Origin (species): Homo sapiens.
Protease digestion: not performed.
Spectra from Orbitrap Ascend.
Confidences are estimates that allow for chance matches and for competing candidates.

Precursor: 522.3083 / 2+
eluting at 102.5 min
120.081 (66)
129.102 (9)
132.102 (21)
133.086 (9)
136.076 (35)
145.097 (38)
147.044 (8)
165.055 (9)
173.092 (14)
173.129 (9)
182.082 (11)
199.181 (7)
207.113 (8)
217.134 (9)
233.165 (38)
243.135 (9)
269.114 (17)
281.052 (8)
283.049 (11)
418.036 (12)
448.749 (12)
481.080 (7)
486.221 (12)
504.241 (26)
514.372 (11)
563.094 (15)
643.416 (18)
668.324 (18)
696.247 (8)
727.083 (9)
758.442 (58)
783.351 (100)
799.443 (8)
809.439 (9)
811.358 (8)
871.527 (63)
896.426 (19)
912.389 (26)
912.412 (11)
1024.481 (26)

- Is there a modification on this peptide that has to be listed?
  Modifications to report: none.

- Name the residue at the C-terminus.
  The residue is leucine or isoleucine (L/I).

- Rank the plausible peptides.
  TALDEIRLL
Chance of being right: 99%

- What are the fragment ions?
  y1 at 132.102, a2 at 145.097, b2 at 173.092, y4 at 514.372, y5 at 643.416, y6 at 758.442, y7 at 871.527

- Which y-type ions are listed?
  y1, y4, y5, y6 and y7.